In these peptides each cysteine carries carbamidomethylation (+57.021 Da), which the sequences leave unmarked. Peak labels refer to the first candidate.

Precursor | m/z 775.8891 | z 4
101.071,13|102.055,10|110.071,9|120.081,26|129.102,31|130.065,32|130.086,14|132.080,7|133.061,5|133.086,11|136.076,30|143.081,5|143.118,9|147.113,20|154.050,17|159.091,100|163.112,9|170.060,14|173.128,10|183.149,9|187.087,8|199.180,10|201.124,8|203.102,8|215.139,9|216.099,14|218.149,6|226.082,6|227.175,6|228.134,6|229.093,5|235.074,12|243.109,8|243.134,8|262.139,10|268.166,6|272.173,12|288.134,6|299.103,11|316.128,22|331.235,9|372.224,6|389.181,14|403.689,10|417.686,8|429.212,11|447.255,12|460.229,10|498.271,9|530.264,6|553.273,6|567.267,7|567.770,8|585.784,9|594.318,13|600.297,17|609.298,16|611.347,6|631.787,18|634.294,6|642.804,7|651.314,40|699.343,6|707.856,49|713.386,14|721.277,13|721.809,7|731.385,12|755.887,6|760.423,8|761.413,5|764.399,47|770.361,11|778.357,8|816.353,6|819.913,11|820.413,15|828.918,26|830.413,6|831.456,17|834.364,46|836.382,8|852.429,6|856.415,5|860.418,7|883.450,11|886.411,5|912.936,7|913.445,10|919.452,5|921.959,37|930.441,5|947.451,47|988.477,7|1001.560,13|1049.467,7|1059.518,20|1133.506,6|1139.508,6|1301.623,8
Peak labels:
159.091  immonium W
707.856  y12(2+)
764.399  y13(2+)
651.314  y11(2+)
921.959  y15(2+)
129.102  y1-H2O
120.081  immonium F
828.918  y14(2+)
316.128  WE internal
147.113  y1
1059.518  y9
820.413  y14-NH3(2+)
130.086  y1-NH3
594.318  y5
101.071  immonium Q
447.255  y4
731.385  y6
819.913  y14-H2O(2+)
429.212  IWE internal
199.180  LI-CO internal
102.055  immonium E
262.139  y2
913.445  y15-NH3(2+)
215.139  EL-CO internal
143.118  a2
110.071  immonium H
585.784  y10-NH3(2+)
1301.623  y11
243.109  NQ internal
243.134  EL internal
988.477  y8
860.418  y7
642.804  y11-NH3(2+)
852.429  y22(3+)
530.264  y9(2+)
228.134  LN internal
372.224  y3-H2O
755.887  y13-NH3(2+)
288.134  WE-CO internal
699.343  y12-NH3(2+)
227.175  LI internal
Top hit: VARSMGGKEDLIWELLNQAQEHFGKDK picked at isotope +1 - 80% or VAR(+0.98)SMGGKEDLIWELLNQAQEHFGKDK - 10%
Source protein: Serotransferrin (TF, P02787)
Residues: 271-297
Taxon: Homo sapiens

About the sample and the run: The biological source of the sample is Homo sapiens. Fragmentation type: HCD.